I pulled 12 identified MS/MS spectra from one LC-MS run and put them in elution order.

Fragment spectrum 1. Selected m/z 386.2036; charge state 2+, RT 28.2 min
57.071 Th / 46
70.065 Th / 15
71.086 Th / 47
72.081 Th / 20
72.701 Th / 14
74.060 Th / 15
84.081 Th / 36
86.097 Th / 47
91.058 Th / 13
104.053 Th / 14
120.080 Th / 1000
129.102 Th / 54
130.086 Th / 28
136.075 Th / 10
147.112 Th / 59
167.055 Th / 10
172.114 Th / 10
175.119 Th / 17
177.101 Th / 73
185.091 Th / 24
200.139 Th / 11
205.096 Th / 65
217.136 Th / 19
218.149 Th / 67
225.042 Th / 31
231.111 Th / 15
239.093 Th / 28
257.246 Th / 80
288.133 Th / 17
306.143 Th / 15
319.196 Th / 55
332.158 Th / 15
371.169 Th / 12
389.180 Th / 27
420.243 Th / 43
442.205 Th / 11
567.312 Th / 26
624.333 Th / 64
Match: FGFTTAK [near certain]
Mods: none | Explained intensity: 76% | Cleavages seen: 6 of 6 | Protein match: Uncharacterized protein (NITMOv2_3097, A0A0K2GEW9) | Residues: 131-137
Annotated peaks: 74.060 -> immonium T; 84.081 -> immonium K-NH3; 120.080 -> immonium F; 129.102 -> y1-H2O; 130.086 -> y1-NH3; 147.112 -> y1; 177.101 -> a2; 200.139 -> y2-H2O; 205.096 -> b2; 218.149 -> y2; 288.133 -> int. GFT-H2O; 306.143 -> int. GFT; 319.196 -> y3; 420.243 -> y4; 567.312 -> y5; 624.333 -> y6

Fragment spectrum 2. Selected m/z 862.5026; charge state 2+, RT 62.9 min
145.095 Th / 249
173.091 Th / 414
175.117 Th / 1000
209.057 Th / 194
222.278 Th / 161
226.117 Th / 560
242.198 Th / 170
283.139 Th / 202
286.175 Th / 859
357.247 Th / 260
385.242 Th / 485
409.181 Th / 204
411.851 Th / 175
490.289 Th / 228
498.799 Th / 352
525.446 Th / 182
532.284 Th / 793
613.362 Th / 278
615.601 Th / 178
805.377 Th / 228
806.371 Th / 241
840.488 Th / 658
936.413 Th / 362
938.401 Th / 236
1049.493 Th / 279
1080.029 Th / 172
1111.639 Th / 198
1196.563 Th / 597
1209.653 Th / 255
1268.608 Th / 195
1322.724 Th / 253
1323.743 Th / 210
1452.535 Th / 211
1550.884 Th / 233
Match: TALVITENIRPVLER [very likely]
Mods: none | Explained intensity: 43% | Cleavages seen: 6 of 14 | Protein match: Methylaspartate mutase (NITMOv2_3302, A0A0K2GFF6) | Residues: 224-238
Annotated peaks: 145.095 -> a2; 173.091 -> b2; 175.117 -> y1; 286.175 -> b3; 357.247 -> a4; 385.242 -> b4; 490.289 -> y8-NH3(2+); 498.799 -> y8(2+); 613.362 -> y5; 1111.639 -> b10; 1209.653 -> y10-NH3; 1322.724 -> y11-NH3
Probably mixed in: SGGPQVFLMSADGSNVR, charge 2, m/z 861.41; its peaks: 532.284 -> y5; 805.377 -> y8; 936.413 -> y9; 1049.493 -> y10; 1196.563 -> y11

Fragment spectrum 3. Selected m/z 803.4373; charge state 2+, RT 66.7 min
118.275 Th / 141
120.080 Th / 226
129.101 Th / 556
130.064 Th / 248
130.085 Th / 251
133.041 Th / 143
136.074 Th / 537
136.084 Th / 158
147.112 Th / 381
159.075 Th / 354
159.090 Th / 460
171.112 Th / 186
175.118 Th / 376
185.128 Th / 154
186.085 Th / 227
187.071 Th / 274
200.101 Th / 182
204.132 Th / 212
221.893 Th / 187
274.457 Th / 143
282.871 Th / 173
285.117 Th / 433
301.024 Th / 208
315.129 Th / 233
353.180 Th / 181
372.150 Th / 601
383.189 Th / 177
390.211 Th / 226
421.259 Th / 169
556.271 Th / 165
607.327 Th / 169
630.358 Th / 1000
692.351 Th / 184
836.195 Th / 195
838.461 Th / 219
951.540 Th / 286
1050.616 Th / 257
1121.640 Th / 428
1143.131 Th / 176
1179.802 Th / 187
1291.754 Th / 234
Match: DAQGLAVLAHPTWVK [near certain]
Mods: none | Explained intensity: 57% | Cleavages seen: 9 of 14 | Protein match: Phosphoesterase (trpH, A0A0K2GB99) | Residues: 181-195
Annotated peaks: 129.101 -> y1-H2O; 130.085 -> y1-NH3; 147.112 -> y1; 159.075 -> a2; 159.090 -> immonium W; 171.112 -> int. GL; 185.128 -> int. LA; 186.085 -> int. QG; 187.071 -> b2; 200.101 -> int. AQ; 315.129 -> b3; 372.150 -> b4; 556.271 -> b6; 630.358 -> y5; 838.461 -> y7; 951.540 -> y8; 1050.616 -> y9; 1121.640 -> y10; 1291.754 -> y12

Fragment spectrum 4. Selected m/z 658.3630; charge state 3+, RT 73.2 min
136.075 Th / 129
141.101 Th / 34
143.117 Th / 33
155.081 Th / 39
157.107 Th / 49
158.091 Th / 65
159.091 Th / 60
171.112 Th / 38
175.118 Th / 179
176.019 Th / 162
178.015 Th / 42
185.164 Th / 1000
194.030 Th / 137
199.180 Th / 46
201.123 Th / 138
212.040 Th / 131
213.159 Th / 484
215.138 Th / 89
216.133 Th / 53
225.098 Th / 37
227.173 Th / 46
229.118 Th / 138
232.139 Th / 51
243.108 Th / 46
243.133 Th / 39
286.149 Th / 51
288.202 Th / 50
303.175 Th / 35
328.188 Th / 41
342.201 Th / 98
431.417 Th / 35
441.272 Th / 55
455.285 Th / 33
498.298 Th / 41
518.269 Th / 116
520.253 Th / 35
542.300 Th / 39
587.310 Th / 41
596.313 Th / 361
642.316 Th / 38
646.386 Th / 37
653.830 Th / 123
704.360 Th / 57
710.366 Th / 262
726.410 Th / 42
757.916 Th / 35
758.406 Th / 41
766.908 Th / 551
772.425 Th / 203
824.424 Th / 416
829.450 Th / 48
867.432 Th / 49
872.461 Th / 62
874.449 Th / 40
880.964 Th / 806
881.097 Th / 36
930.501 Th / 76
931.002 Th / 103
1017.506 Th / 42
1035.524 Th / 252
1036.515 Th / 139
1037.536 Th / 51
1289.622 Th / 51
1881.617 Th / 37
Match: LVLDLIDRPAYSVSQAGR [near certain]
Mods: none | Explained intensity: 78% | Cleavages seen: 14 of 17 | Protein match: Putative Type IV pili biogenesis protein PilQ (NITMOv2_1246, A0A0K2G9X9) | Residues: 135-152
Annotated peaks: 136.075 -> immonium Y; 157.107 -> y1-H2O; 158.091 -> y1-NH3; 175.118 -> y1; 185.164 -> a2; 199.180 -> int. LI-CO; 201.123 -> int. LD-CO; 213.159 -> b2; 227.173 -> int. LI; 229.118 -> int. LD; 232.139 -> y2; 286.149 -> y3-NH3; 303.175 -> y3; 328.188 -> int. VLD; 342.201 -> int. LDL; 441.272 -> b4; 455.285 -> int. LDLI; 498.298 -> int. LIDR; 518.269 -> y5; 587.310 -> y11-H2O(2+); 596.313 -> y11(2+); 653.830 -> y12(2+); 704.360 -> y7; 710.366 -> y13(2+); 757.916 -> y14-H2O(2+); 758.406 -> y14-NH3(2+); 766.908 -> y14(2+); 824.424 -> y15(2+); 867.432 -> y8; 872.461 -> y16-NH3(2+); 880.964 -> y16(2+); 930.501 -> y17(2+); 931.002 -> y17(2+) 13C; 1017.506 -> y10-H2O; 1035.524 -> y10; 1289.622 -> y12-NH3

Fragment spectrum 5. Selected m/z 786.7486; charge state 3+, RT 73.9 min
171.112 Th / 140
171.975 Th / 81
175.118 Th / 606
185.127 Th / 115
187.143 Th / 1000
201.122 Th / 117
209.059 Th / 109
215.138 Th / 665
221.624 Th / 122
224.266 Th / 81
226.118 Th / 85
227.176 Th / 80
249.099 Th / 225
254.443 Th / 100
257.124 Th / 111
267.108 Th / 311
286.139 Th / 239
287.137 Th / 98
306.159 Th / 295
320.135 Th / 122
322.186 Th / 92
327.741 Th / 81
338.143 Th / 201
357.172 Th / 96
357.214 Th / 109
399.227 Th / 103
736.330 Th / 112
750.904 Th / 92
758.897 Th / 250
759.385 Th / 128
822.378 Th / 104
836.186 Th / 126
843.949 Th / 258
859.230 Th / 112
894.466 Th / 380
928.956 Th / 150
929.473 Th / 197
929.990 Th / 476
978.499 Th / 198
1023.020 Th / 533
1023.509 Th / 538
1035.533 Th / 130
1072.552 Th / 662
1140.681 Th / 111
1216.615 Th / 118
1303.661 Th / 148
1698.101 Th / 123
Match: TLVGEATAVGRPAQLFEVQTDR [very likely]
Mods: none | Explained intensity: 52% | Cleavages seen: 8 of 21 | Protein match: DUF4412 domain-containing protein (NITMOv2_3657, A0A0K2GGT2) | Residues: 113-134
Annotated peaks: 171.112 -> int. AV; 175.118 -> y1; 187.143 -> a2; 215.138 -> b2; 286.139 -> int. VGE; 758.897 -> y13(2+); 843.949 -> y15(2+); 894.466 -> y16(2+); 929.990 -> y17(2+); 1023.020 -> y19(2+); 1072.552 -> y20(2+); 1303.661 -> y11

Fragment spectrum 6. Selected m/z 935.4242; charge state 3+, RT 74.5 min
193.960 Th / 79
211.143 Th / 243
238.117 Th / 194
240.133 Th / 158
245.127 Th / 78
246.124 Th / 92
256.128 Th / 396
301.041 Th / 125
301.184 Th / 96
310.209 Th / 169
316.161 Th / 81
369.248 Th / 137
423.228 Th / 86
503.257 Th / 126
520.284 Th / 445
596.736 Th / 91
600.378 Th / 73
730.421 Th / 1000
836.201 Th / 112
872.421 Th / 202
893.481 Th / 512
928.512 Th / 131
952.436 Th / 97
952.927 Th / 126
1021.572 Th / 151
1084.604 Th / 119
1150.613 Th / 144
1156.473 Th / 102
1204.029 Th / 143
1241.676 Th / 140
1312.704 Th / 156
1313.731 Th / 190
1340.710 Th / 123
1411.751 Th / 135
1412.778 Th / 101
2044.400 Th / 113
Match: AAPGTPDQYC(cam)NAC(cam)FTEKYPIPFTR [very likely]
Mods: carbamidomethylation on C10 and carbamidomethylation on C13 | Explained intensity: 61% | Cleavages seen: 10 of 23 | Protein match: Amidophosphoribosyltransferase (purF, A0A0K2GAX0) | Residues: 440-463
Annotated peaks: 211.143 -> int. PI; 238.117 -> int. PGT-H2O; 240.133 -> b3; 245.127 -> int. PF; 256.128 -> int. PGT; 423.228 -> y3; 503.257 -> y4-NH3; 520.284 -> y4; 730.421 -> y6; 872.421 -> y14(2+); 893.481 -> y7; 952.436 -> y15(2+); 1021.572 -> y8; 1150.613 -> y9; 1204.029 -> y19(2+)

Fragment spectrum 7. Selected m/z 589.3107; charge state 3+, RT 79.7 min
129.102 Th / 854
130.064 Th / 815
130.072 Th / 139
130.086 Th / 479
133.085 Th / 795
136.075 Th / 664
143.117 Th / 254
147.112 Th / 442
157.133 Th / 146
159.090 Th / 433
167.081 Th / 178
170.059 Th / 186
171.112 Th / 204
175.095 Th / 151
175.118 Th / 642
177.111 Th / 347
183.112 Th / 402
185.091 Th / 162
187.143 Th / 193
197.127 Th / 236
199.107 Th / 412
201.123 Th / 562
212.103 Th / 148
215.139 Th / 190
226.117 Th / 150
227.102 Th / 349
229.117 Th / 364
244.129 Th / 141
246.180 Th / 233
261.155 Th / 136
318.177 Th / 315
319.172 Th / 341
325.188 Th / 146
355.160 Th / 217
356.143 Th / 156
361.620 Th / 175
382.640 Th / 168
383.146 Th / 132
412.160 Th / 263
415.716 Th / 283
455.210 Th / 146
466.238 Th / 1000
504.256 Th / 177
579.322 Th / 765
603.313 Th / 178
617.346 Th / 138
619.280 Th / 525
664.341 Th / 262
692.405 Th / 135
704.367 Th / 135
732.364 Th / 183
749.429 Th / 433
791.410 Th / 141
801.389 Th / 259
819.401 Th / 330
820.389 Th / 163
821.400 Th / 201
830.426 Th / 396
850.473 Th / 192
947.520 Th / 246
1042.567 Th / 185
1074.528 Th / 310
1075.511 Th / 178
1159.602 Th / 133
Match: ADRFEISPTGILFGSR [near certain]
Mods: none | Explained intensity: 27% | Cleavages seen: 10 of 15 | Protein match: tRNA pseudouridine synthase D (truD, A0A0K2G7H7) | Residues: 262-277
Annotated peaks: 175.118 -> y1; 319.172 -> y3; 466.238 -> y4; 579.322 -> y5; 619.280 -> b5; 692.405 -> y6; 704.367 -> a6; 732.364 -> b6; 749.429 -> y7; 801.389 -> b7-H2O; 819.401 -> b7; 850.473 -> y8; 947.520 -> y9

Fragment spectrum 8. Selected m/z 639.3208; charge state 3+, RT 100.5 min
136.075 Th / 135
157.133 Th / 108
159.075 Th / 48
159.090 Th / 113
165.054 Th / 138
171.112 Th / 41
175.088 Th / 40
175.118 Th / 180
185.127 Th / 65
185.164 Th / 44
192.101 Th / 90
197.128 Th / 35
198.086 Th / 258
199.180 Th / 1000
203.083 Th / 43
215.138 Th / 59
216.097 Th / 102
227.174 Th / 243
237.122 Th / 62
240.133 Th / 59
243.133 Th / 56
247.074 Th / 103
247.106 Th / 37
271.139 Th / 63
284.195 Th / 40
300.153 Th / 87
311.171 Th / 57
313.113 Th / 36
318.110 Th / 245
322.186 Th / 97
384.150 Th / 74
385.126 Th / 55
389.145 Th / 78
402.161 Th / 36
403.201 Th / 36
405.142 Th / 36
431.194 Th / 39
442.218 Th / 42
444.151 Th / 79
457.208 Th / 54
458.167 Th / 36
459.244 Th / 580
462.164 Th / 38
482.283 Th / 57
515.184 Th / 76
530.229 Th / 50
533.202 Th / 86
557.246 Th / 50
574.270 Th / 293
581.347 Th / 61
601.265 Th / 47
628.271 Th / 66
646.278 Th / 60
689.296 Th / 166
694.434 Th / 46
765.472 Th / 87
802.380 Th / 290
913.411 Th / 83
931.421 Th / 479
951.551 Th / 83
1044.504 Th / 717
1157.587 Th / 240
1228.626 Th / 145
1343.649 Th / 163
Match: LLGSAMDAIIELDDHFR [near certain]
Mods: none | Explained intensity: 77% | Cleavages seen: 13 of 16 | Protein match: DNA-binding protein Fis / transcriptional regulator, Fis family (NITMOv2_0458, A0A0K2G7P6) | Residues: 187-203
Annotated peaks: 157.133 -> int. AI-CO; 159.075 -> int. SA; 171.112 -> int. LG; 175.088 -> int. AM-CO; 175.118 -> y1; 185.127 -> int. AI; 198.086 -> int. GSA-H2O; 199.180 -> a2; 203.083 -> int. AM; 215.138 -> int. IE-CO; 216.097 -> int. GSA; 227.174 -> b2; 243.133 -> int. IE; 247.074 -> int. MD; 284.195 -> b3; 300.153 -> int. DAI; 318.110 -> int. AMD; 322.186 -> y2; 389.145 -> int. AMDA; 405.142 -> int. SAMD; 431.194 -> int. MDAI; 442.218 -> y3-NH3; 457.208 -> y7-H2O(2+); 459.244 -> y3; 515.184 -> int. DDHF; 557.246 -> y4-NH3; 574.270 -> y4; 689.296 -> y5; 802.380 -> y6; 913.411 -> y7-H2O; 931.421 -> y7; 1044.504 -> y8; 1157.587 -> y9; 1228.626 -> y10; 1343.649 -> y11
Probably mixed in: YTLSEEEIWAIVAHVR, charge 3, m/z 639.33; its peaks: 482.283 -> y4; 581.347 -> y5; 694.434 -> y6; 765.472 -> y7; 951.551 -> y8

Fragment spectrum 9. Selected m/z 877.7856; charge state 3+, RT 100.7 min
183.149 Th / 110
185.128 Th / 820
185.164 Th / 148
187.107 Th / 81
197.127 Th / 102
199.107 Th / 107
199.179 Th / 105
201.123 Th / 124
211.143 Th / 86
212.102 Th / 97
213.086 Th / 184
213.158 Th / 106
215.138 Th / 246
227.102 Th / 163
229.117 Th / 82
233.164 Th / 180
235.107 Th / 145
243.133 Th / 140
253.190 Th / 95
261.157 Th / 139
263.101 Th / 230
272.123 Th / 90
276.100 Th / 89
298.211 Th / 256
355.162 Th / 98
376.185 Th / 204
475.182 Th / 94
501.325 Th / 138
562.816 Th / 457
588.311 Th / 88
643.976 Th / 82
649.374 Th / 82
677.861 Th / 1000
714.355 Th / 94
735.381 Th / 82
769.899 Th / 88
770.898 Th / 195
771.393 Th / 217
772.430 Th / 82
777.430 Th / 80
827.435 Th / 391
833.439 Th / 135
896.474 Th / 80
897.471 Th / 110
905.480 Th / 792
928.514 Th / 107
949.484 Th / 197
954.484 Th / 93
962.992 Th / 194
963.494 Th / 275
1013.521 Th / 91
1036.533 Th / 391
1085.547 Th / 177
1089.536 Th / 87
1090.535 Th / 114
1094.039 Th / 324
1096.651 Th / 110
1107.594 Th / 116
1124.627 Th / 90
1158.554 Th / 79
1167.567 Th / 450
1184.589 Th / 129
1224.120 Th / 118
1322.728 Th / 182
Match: ALIFDFDGVIADTEPLHFEGLRR [near certain]
Mods: none | Explained intensity: 71% | Cleavages seen: 13 of 22 | Protein match: Putative beta-phosphoglucomutase (NITMOv2_1428, A0A0K2GA83) | Residues: 3-25
Annotated peaks: 183.149 -> int. PL-CO; 185.128 -> b2; 185.164 -> int. VI-CO; 199.107 -> int. EP-CO; 211.143 -> int. PL; 213.158 -> int. VI; 227.102 -> int. EP; 233.164 -> int. IF-CO; 235.107 -> int. FD-CO; 261.157 -> int. IF; 263.101 -> int. FD; 272.123 -> int. DGV; 298.211 -> b3; 376.185 -> int. IFD; 501.325 -> y4; 562.816 -> y9(2+); 677.861 -> y11(2+); 735.381 -> y12(2+); 770.898 -> y13(2+); 771.393 -> y13(2+) 13C; 777.430 -> y6; 827.435 -> y14(2+); 896.474 -> y7-H2O; 897.471 -> y7-NH3; 905.480 -> y16(2+); 954.484 -> y17-NH3(2+); 962.992 -> y17(2+); 963.494 -> y17(2+) 13C; 1036.533 -> y18(2+); 1094.039 -> y19(2+); 1107.594 -> y9-NH3; 1124.627 -> y9; 1167.567 -> y20(2+); 1224.120 -> y21(2+)

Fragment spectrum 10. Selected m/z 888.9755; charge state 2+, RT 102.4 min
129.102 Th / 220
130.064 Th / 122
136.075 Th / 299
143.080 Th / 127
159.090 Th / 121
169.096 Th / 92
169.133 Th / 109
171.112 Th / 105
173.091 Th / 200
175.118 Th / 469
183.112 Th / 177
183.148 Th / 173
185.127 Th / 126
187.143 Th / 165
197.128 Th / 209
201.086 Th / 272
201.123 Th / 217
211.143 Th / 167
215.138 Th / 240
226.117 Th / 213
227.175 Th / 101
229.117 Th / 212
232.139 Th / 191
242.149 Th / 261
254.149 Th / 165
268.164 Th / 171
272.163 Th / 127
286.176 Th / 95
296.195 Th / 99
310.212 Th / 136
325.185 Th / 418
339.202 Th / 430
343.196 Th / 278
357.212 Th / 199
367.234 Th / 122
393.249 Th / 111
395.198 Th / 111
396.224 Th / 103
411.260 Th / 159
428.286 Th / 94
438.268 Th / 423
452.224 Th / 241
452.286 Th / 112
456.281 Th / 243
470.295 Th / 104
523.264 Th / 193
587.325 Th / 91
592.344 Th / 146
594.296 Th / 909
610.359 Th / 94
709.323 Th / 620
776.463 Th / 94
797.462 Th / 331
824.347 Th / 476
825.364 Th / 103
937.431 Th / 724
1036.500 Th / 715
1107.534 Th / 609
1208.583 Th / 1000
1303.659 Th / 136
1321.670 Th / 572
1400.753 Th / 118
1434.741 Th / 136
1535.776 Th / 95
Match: AAVTLLTAVLDDAAGYGR [near certain]
Mods: none | Explained intensity: 71% | Cleavages seen: 16 of 17 | Protein match: Bifunctional protein GlmU (glmU, A0A0K2GFU2) | Residues: 141-158
Annotated peaks: 136.075 -> immonium Y; 143.080 -> b2; 171.112 -> int. AV; 173.091 -> int. TA; 175.118 -> y1; 183.112 -> int. VT-H2O; 187.143 -> int. TL-CO; 197.128 -> int. TL-H2O; 201.123 -> int. VT; 215.138 -> int. TL; 227.175 -> int. LL; 229.117 -> int. LD; 232.139 -> y2; 242.149 -> b3; 268.164 -> int. LTA-H2O; 286.176 -> int. LTA; 325.185 -> b4-H2O; 343.196 -> b4; 395.198 -> y3; 428.286 -> a5; 438.268 -> b5-H2O; 452.224 -> y4; 456.281 -> b5; 523.264 -> y5; 594.296 -> y6; 709.323 -> y7; 824.347 -> y8; 937.431 -> y9; 1036.500 -> y10; 1107.534 -> y11; 1208.583 -> y12; 1303.659 -> y13-H2O; 1321.670 -> y13; 1434.741 -> y14

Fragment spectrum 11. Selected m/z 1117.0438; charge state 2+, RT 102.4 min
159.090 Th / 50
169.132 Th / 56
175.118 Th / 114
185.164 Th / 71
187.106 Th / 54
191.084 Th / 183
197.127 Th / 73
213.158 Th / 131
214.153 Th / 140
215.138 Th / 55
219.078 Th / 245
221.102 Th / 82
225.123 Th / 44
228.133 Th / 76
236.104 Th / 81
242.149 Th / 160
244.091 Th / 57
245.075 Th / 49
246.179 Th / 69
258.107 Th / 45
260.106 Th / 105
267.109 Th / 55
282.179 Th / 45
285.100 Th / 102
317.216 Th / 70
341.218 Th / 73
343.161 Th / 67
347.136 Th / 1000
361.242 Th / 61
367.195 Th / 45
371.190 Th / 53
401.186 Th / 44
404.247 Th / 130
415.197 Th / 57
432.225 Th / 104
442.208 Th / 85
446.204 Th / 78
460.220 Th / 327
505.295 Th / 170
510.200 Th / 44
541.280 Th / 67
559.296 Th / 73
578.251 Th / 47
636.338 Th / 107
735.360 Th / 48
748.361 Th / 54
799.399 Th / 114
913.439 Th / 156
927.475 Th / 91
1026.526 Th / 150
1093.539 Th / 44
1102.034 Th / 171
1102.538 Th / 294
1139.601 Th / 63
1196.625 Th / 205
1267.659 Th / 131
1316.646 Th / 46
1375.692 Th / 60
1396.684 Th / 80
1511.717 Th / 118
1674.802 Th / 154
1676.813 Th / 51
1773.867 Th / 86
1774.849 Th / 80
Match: SMQIVYDEAGLLNYMTSAVK [near certain]
Mods: none | Explained intensity: 69% | Cleavages seen: 17 of 19 | Protein match: Carbamoyl phosphate synthase large chain (carB, A0A0K2GFT3) | Residues: 734-753
Annotated peaks: 185.164 -> int. IV-CO; 191.084 -> a2; 213.158 -> int. IV; 214.153 -> int. QI-CO; 219.078 -> b2; 228.133 -> int. LN; 242.149 -> int. QI; 245.075 -> int. DE; 246.179 -> y2; 258.107 -> int. EAG; 260.106 -> int. MQ; 317.216 -> y3; 341.218 -> int. QIV; 347.136 -> b3; 371.190 -> int. EAGL; 404.247 -> y4; 432.225 -> a4; 442.208 -> b4-H2O; 460.220 -> b4; 505.295 -> y5; 510.200 -> int. NYMT; 541.280 -> b5-H2O; 559.296 -> b5; 636.338 -> y6; 799.399 -> y7; 913.439 -> y8; 1026.526 -> y9; 1139.601 -> y10; 1196.625 -> y11; 1267.659 -> y12; 1396.684 -> y13; 1511.717 -> y14; 1674.802 -> y15; 1773.867 -> y16

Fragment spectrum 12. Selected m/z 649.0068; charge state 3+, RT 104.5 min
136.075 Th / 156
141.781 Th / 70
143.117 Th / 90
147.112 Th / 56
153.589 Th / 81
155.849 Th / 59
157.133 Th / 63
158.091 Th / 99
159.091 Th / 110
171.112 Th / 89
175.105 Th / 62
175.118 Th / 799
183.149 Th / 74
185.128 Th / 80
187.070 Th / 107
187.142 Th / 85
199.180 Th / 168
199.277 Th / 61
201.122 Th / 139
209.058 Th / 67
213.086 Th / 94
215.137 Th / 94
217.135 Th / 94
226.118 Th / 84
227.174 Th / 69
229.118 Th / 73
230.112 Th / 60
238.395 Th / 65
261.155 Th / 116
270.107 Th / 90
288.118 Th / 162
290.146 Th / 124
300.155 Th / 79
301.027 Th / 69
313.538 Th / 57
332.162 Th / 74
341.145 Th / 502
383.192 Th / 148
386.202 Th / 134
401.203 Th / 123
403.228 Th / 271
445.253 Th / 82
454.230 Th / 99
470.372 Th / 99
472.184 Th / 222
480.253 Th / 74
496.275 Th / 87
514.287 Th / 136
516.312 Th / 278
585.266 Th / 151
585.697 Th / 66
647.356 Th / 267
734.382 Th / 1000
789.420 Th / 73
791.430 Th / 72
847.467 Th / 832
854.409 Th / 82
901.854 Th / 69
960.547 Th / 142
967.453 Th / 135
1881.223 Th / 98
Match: IGETLPDQMIISMILDR [near certain]
Mods: none | Explained intensity: 77% | Cleavages seen: 13 of 16 | Protein match: Sortilin N-terminal domain-containing protein (NITMOv2_0612, A0A0K2G7W5) | Residues: 244-260
Annotated peaks: 143.117 -> a2; 158.091 -> y1-NH3; 171.112 -> b2; 175.118 -> y1; 187.070 -> int. GE; 187.142 -> int. TL-CO; 199.180 -> int. II-CO; 201.122 -> int. IS; 213.086 -> int. PD; 215.137 -> int. TL; 227.174 -> int. II; 229.118 -> int. LD; 270.107 -> int. GET-H2O; 288.118 -> int. GET; 290.146 -> y2; 300.155 -> b3; 332.162 -> int. ISM; 341.145 -> int. PDQ; 383.192 -> b4-H2O; 386.202 -> y3-NH3; 401.203 -> b4; 403.228 -> y3; 454.230 -> int. LPDQ; 472.184 -> int. PDQM; 496.275 -> b5-H2O; 514.287 -> b5; 516.312 -> y4; 585.266 -> int. PDQMI; 647.356 -> y5; 734.382 -> y6; 847.467 -> y7; 854.409 -> b8; 960.547 -> y8; 967.453 -> b9-H2O

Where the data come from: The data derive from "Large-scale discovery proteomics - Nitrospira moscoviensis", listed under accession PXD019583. Organism(s): Nitrospira moscoviensis. The sample: run type: fraction series; strain: M-1; genome: NZ_CP011801.1; material: cells; medium: NOB mineral salts medium with nitrite; setting: membrane bioreactor, steady state; extract: soluble protein fraction, high pH reversed-phase fractionated; fraction: high pH fraction 6. The sample was digested using trypsin. MS/MS acquired on Q Exactive.